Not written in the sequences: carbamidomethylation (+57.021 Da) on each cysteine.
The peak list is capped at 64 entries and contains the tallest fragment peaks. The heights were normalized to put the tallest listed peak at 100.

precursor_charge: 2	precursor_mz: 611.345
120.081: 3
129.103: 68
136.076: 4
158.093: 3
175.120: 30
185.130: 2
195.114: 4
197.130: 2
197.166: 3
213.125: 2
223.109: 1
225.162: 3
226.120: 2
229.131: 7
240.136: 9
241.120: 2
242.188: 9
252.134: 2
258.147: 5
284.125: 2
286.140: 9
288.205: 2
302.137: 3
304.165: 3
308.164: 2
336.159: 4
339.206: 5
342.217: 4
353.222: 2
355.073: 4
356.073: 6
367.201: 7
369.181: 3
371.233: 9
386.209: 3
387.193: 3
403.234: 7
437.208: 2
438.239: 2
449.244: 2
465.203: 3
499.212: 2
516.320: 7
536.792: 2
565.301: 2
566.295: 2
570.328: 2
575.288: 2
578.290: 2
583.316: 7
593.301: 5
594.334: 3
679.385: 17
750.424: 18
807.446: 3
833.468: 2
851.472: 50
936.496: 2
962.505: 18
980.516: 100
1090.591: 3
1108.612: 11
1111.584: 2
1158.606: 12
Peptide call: LKETAYIVER (confident)
Calculated mass: 1220.6765 Da
Cleavages seen: 9 of 9
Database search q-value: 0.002
Source protein: Bcl-2-associated transcription factor 1 (Bclaf1, Q8K019)
Residues the ladder does not order: none
Labelled peaks:
120.081: 3 "n/a"
129.103: 68 "n/a"
136.076: 4 "imm. Y"
158.093: 3 "y1-NH3+"
175.120: 30 "y1+"
185.130: 2 "n/a"
195.114: 4 "n/a"
197.130: 2 "n/a"
197.166: 3 "n/a"
213.125: 2 "n/a"
223.109: 1 "n/a"
225.162: 3 "b2-NH3+"
226.120: 2 "n/a"
229.131: 7 "n/a"
240.136: 9 "internal KE-H2O"
241.120: 2 "n/a"
242.188: 9 "b2+"
252.134: 2 "n/a"
258.147: 5 "internal KE"
284.125: 2 "internal ETA-H2O"
286.140: 9 "n/a"
288.205: 2 "n/a"
302.137: 3 "internal ETA"
304.165: 3 "y2+"
308.164: 2 "n/a"
336.159: 4 "internal TAY"
339.206: 5 "n/a"
342.217: 4 "n/a"
353.222: 2 "b3-H2O+"
355.073: 4 "n/a"
356.073: 6 "n/a"
367.201: 7 "y6-NH3++"
369.181: 3 "n/a"
371.233: 9 "b3+"
386.209: 3 "y3-NH3+"
387.193: 3 "n/a"
403.234: 7 "y3+"
437.208: 2 "n/a"
438.239: 2 "n/a"
449.244: 2 "internal TAYI"
465.203: 3 "internal ETAY"
499.212: 2 "n/a"
516.320: 7 "y4+"
536.792: 2 "n/a"
565.301: 2 "n/a"
566.295: 2 "n/a"
570.328: 2 "n/a"
575.288: 2 "n/a"
578.290: 2 "n/a"
583.316: 7 "n/a"
593.301: 5 "n/a"
594.334: 3 "n/a"
679.385: 17 "y5+"
750.424: 18 "y6+"
807.446: 3 "n/a"
833.468: 2 "y7-H2O+"
851.472: 50 "y7+"
936.496: 2 "n/a"
962.505: 18 "y8-H2O+"
980.516: 100 "y8+"
1090.591: 3 "y9-H2O+"
1108.612: 11 "y9+"
1111.584: 2 "n/a"
1158.606: 12 "n/a"

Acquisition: The study's record names Homo sapiens and Mus musculus. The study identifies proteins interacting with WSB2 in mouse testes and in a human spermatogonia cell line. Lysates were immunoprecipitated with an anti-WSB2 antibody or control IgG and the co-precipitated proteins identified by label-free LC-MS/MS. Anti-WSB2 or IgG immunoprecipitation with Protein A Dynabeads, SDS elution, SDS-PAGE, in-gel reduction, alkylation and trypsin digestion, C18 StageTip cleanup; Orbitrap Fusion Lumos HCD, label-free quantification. Sample conditions: material: testis lysate; treatment: control IgG pull-down. Protease used: trypsin. Mass spectrometer: Orbitrap Fusion Lumos. The software merged each recognised isotope cluster into one peak at charge 1.